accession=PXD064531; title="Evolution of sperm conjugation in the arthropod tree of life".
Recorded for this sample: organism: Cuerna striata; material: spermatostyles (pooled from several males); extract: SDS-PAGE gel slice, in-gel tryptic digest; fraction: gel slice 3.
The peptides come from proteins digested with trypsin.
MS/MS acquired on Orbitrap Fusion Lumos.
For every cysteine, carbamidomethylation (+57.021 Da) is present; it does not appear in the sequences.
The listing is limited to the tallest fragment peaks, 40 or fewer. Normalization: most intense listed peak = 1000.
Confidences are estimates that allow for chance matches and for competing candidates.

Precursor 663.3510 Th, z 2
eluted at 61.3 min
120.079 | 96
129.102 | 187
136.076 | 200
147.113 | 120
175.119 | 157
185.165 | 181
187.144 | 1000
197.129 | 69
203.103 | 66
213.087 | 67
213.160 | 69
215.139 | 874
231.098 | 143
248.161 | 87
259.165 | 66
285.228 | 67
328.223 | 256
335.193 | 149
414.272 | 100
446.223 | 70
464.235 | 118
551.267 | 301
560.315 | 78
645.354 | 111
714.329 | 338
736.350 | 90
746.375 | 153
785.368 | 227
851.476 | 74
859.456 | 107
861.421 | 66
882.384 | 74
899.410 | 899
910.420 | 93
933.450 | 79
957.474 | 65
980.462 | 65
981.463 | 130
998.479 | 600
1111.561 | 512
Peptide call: TLLVNAYSESTK [0.99]
Formula: C58H96N14O21; Calculated mass: 1324.6874 Da; Precursor mass error: +0.0 ppm; Bonds covered: 10 of 11; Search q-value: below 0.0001; Protein match: 4-hydroxy-2-oxoglutarate aldolase, mitochondrial (g.14537, A0A1B6F1Z0); Location: 86-97; Observed mass: 1324.687 Da; Order not fixed by the main ion series: T1-L2
What each peak is:
mz,ion
129.102,y1-H2O
136.076,Imm-Y
147.113,y1
185.165,internal-LV-CO
187.144,a2
197.129,b2-H2O
213.160,internal-LV
215.139,b2
248.161,y2
328.223,b3
335.193,y3
446.223,y4-H2O
464.235,y4
551.267,y5
714.329,y6
785.368,y7
882.384,y8-NH3
899.410,y8
980.462,y9-H2O
998.479,y9
1111.561,y10